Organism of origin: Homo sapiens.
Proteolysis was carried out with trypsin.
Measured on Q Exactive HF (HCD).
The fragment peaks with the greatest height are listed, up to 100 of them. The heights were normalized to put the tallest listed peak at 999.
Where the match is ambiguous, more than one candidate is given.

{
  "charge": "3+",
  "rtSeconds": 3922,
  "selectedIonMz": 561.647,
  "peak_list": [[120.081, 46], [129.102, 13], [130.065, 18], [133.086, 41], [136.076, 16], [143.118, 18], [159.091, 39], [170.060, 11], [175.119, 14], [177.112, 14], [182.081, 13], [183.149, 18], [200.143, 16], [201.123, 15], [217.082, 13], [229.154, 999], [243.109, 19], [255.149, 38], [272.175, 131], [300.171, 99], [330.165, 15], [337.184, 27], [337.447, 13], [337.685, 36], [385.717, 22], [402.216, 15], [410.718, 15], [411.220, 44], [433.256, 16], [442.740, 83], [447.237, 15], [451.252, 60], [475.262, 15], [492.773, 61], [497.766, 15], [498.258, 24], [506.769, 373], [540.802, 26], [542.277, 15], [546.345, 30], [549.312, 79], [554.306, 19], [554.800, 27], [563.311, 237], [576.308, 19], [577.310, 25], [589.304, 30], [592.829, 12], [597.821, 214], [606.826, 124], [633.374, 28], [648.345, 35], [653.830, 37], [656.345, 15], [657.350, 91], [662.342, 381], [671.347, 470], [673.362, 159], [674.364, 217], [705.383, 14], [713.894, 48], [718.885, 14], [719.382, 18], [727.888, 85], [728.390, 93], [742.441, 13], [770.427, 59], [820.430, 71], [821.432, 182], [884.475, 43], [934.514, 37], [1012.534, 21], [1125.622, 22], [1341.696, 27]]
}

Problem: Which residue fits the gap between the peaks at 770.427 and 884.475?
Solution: It works out to 114.048, which fits asparagine (N) (residue mass 114.043).

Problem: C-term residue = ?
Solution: Residue: leucine or isoleucine (L/I).

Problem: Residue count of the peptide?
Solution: Length: 14 residues.

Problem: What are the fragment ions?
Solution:
Y immonium 136.076
int LS 201.123
int SE 217.082
y2 229.154
int NQ 243.109
int LSE 330.165
b6++ 385.717
b3 433.256
b7++ 442.740
b8-H2O++ 497.766
b8-NH3++ 498.258
b8++ 506.769
b4 546.345
b9-H2O++ 554.306
b9-NH3++ 554.800
b9++ 563.311
b10-H2O++ 597.821
b10++ 606.826
b5 633.374
b11-H2O++ 662.342
b11++ 671.347
b12-H2O++ 718.885
b12-NH3++ 719.382
b12++ 727.888
b12++ iso1 728.390
b6 770.427
b7 884.475
b8 1012.534
b9 1125.622
b11 1341.696

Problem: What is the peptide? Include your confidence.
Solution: RLYLSHNQLSEIPL [near certain, 99%]

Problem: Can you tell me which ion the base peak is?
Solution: At m/z 229.154: y2, corresponding to the last 2 residues (PL), charge 1+.

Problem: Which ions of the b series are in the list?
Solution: b3, b4, b5, b6, b7, b8, b9, b10, b11 and b12.